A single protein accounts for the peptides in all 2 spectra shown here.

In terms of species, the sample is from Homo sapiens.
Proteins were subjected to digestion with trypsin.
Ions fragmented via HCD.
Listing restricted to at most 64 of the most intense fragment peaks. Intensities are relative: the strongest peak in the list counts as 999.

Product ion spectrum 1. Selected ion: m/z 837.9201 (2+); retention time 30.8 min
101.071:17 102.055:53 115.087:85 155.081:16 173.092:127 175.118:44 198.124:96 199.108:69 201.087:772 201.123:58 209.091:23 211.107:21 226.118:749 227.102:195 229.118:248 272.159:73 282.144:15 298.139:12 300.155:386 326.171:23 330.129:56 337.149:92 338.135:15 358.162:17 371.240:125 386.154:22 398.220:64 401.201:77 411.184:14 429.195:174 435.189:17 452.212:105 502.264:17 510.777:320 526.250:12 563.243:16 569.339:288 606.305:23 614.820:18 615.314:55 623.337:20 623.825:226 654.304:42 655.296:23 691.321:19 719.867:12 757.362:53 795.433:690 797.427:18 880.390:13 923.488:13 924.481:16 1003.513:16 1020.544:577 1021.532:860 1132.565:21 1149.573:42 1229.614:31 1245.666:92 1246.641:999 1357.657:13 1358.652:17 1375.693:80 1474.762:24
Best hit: AEVEPQ(deam)PQPEPTPVR
Confidence: high
Next best: AEVEPQPQ(deam)PEPTPVR (very low)
The doubt is over which residue is modified.
Peak assignments (top candidate): 175.118 = y1; 371.240 = y3; 569.339 = y5; 795.433 = y7; 398.220 = y7^2; 923.488 = y8; 1020.544 = y9; 510.777 = y9^2; 1246.641 = y11; 623.825 = y11^2; 1375.693 = y12; 1474.762 = y13; 201.087 = b2; 300.155 = b3; 429.195 = b4; 526.250 = b5; 655.296 = b6; 1003.513 = y9-17; 502.264 = y9-17^2; 1132.565 = y10-17; 1229.614 = y11-17; 614.820 = y11-18^2; 615.314 = y11-17^2; 1358.652 = y12-17; 282.144 = b3-18; 411.184 = b4-18; 173.092 = a2; 272.159 = a3; 401.201 = a4; 198.124 = int PQ-28; 199.108 = int PT; 201.123 = int EV-28; 209.091 = int EP-18; 211.107 = int EV-18; 226.118 = int PQ; 227.102 = int EP; 229.118 = int EV; 326.171 = int VEP; 358.162 = int EVE; 452.212 = int PQ(deam)PQ; 101.071 = immonium Q; 102.055 = immonium E

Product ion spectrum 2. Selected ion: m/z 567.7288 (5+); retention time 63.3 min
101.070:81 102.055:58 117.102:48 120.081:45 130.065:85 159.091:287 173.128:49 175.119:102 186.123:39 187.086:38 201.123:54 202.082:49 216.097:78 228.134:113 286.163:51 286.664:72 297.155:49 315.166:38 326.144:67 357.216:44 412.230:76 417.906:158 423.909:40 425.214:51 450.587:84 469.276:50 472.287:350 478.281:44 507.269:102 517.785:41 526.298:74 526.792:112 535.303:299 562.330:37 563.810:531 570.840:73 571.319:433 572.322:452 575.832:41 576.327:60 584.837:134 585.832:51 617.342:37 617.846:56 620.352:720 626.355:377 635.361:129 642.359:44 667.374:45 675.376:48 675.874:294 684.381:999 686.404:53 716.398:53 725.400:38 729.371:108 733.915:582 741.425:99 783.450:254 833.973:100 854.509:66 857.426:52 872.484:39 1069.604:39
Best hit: (ac)-SKRDIVLTNVTVVQLLRQPC(cam)PVTR
Confidence: very high
Next best: nothing close
Peak assignments: 175.119 = y1; 472.287 = y4; 729.371 = y6; 857.426 = y7; 507.269 = y8^2; 563.810 = y9^2; 620.352 = y10^2; 684.381 = y11^2; 733.915 = y12^2; 783.450 = y13^2; 833.973 = y14^2; 642.359 = b5; 741.425 = b6; 854.509 = b7; 478.281 = b8^2; 1069.604 = b9; 535.303 = b9^2; 584.837 = b10^2; 635.361 = b11^2; 423.909 = b11^3; 228.134 = y4-17^2; 675.376 = y11-18^2; 675.874 = y11-17^2; 725.400 = y12-17^2; 469.276 = b8-18^2; 526.298 = b9-18^2; 526.792 = b9-17^2; 575.832 = b10-18^2; 576.327 = b10-17^2; 626.355 = b11-18^2; 102.055 = a1; 173.128 = int VT-28; 201.123 = int VT; 216.097 = int TN; 297.155 = int TNV-18; 315.166 = int TNV; 101.070 = immonium Q

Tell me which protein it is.
Glyceraldehyde-3-phosphate dehydrogenase, testis-specific (GAPDHS, O14556).

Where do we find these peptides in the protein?
SKRDIVLTNVTVVQLLRQPCPVTR (2-25), AEVEPQPQPEPTPVR (34-48).

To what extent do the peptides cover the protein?
39 of 408 residues, which is 10%.